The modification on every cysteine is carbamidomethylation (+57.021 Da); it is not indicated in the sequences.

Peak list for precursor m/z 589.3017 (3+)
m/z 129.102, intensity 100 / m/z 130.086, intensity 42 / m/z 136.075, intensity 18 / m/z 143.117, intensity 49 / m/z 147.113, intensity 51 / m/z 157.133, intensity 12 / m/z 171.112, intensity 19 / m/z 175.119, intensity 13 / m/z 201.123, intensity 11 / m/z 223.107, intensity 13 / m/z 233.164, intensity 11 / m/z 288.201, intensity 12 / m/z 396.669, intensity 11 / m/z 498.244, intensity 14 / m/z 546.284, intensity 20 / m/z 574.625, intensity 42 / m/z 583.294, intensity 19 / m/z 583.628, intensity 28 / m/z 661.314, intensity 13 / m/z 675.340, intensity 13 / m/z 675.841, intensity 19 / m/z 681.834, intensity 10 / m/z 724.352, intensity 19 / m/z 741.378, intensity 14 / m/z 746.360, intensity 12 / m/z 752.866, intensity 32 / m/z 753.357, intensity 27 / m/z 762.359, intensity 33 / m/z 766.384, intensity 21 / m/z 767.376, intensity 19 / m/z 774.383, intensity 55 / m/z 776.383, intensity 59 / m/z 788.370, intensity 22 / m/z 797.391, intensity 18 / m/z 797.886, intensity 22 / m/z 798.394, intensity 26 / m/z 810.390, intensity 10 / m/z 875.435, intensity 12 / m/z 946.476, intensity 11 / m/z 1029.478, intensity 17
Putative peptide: AVSNPERPFTAIIGGAK with a calcium ion in place of two protons (+37.947 Da) (unlocalised)
Match confidence: 0.40
Close rivals: none
Precursor neutral mass: 1764.883 Da
Peak assignments:
- 147.113: y1
- 798.394: y15++
- 171.112: b2
- 396.669: b7++
- 661.314: b12++
- 746.360: b14++
- 810.390: b16++
- 129.102: y1-H2O
- 130.086: y1-NH3
- 201.123: y2-NH3
- 143.117: a2
- 583.294: precursor-H2O+++
- 583.628: precursor-NH3+++

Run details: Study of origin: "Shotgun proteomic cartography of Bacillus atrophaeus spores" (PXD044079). Material from Bacillus atrophaeus ATCC 9372 was analysed. The digestion used trypsin. Instrument | Q Exactive HF.